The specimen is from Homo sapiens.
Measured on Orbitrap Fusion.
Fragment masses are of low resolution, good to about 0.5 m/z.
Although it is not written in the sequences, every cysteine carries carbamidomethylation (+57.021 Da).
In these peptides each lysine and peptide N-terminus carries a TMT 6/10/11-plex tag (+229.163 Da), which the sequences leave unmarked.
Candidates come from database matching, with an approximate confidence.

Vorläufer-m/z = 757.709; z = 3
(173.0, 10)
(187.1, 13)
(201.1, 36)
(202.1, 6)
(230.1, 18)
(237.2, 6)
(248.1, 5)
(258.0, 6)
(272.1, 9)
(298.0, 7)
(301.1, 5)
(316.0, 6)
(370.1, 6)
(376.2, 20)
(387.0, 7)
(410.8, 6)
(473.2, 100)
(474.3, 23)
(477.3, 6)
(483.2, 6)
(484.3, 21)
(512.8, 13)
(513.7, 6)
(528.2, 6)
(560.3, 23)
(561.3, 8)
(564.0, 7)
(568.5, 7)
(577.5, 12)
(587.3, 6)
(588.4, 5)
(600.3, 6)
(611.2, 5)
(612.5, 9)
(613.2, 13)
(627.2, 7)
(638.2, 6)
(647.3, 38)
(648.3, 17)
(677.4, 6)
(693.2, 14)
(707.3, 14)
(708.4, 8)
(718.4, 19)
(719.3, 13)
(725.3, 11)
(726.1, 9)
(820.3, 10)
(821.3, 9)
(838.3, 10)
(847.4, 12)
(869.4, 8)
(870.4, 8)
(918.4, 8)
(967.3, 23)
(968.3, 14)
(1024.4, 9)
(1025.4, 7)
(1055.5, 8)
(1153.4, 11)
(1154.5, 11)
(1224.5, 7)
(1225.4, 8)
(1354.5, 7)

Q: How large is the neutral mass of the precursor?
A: M = (m/z − 1.00728) × 3 = 2270.105 Da.

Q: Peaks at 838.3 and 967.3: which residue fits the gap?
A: A residue mass of 129.0, that of glutamate (E), matches the observed gap of 129.0.

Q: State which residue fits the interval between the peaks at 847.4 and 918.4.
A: Subtraction gives 71.0, which matches the residue mass of alanine (A) (71.0).

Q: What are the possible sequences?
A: AS[+79.9663]LGSLEGEAEAEASSPK [0.99]

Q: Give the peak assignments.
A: 237.2: y2++; 301.1: b1; 370.1: b2-H3PO4; 376.2: y1; 473.2: y2; 474.3: y2 isotope; 483.2: b3-H3PO4; 484.3: b7++; 512.8: b8++; 528.2: b9-H3PO4++; 560.3: y3; 561.3: y3 isotope; 577.5: b9++; 613.2: b10++; 627.2: b5-H3PO4; 638.2: b4; 647.3: y4; 648.3: y4 isotope; 677.4: b11++; 707.3: b5-H2O; 708.4: b5-H2O isotope; 718.4: y5; 820.3: b6-H2O; 838.3: b6; 847.4: y6; 869.4: b7-H3PO4; 918.4: y7; 967.3: b7; 968.3: b7 isotope; 1024.4: b8; 1025.4: b8 isotope; 1055.5: b9-H3PO4; 1153.4: b9; 1224.5: b10

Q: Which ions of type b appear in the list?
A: b1, b4, b6, b7, b8, b9, b10 and b11.

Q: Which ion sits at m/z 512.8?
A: m/z 512.8 corresponds to b8++, i.e. the first 8 residues (ASLGSLEG), charge 2+.

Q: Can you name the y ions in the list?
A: y1, y2, y3, y4, y5, y6 and y7.